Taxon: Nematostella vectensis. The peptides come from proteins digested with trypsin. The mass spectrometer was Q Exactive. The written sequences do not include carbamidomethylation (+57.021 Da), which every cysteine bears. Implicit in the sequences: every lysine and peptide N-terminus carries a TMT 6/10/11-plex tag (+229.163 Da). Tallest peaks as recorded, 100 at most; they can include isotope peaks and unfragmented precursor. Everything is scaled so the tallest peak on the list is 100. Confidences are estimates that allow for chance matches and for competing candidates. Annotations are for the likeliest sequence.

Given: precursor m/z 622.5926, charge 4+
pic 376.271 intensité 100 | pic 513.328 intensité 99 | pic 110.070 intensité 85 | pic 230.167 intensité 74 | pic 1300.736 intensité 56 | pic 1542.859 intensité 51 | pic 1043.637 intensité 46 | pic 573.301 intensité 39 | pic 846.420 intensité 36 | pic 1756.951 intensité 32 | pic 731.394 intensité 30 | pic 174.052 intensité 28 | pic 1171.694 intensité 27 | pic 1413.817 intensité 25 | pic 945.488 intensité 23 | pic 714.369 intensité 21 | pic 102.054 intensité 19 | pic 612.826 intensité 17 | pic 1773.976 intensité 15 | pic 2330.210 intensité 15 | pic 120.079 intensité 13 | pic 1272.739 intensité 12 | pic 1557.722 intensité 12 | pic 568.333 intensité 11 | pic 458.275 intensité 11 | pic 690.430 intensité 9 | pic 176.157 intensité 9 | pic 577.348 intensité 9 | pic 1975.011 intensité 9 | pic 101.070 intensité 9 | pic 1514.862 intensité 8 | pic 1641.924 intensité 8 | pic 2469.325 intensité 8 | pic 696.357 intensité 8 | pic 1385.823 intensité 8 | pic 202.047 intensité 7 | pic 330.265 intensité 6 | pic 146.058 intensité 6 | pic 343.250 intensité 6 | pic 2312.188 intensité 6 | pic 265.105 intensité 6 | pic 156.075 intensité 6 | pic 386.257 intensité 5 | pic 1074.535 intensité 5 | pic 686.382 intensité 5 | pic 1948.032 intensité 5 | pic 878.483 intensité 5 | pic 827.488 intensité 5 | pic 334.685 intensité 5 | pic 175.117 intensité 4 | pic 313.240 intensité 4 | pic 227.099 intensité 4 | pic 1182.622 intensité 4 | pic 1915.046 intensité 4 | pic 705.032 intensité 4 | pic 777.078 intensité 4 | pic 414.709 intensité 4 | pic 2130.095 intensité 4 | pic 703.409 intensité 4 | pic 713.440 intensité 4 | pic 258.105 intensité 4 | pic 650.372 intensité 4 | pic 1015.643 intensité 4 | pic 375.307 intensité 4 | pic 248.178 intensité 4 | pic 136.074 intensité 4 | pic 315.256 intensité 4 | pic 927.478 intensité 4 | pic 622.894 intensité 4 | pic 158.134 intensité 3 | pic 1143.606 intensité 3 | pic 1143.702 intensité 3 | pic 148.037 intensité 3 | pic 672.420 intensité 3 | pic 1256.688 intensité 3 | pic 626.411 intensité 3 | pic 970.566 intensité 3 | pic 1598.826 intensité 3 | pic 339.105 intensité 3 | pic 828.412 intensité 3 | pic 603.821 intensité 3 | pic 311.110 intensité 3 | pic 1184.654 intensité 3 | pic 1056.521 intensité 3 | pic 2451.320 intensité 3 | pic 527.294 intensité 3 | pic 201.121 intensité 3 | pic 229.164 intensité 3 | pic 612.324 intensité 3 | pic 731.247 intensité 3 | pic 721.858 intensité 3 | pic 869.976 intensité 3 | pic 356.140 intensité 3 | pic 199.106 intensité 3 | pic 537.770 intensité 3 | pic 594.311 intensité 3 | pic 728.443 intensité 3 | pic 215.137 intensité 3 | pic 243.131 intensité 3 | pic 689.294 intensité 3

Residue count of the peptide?
14 residues in total.

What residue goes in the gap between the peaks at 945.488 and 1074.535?
The spacing comes out at 129.047. That corresponds to glutamate (E), residue mass 129.043.

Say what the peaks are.
mz,ion
101.070,Imm-Q
102.054,Imm-E
110.070,Imm-H
215.137,int. EL-28
230.167,cleaved tag
243.131,int. EL
258.105,int. QE
315.256,a1
343.250,b1
376.271,y1
414.709,y4-18^2+
458.275,b2
513.328,y2
537.770,y6^2+
573.301,b3
577.348,b6-18^2+
594.311,y7^2+
686.382,b4
714.369,y3-17
728.443,int. LKQE
731.394,y3
828.412,y4-18
846.420,y4
869.976,b11-18^2+
927.478,y5-18
945.488,y5
1015.643,a5
1043.637,b5
1056.521,y6-18
1074.535,y6
1143.702,a6
1171.694,b6
1272.739,a7
1300.736,b7
1385.823,a8
1413.817,b8
1514.862,a9
1542.859,b9
1641.924,b10
1756.951,b11
1915.046,y11
1975.011,b12

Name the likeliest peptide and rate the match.
LDDLKQELEVDW[Dioxidation]HK, fairly high

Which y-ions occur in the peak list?
y1, y2, y3, y4, y5, y6, y7 and y11.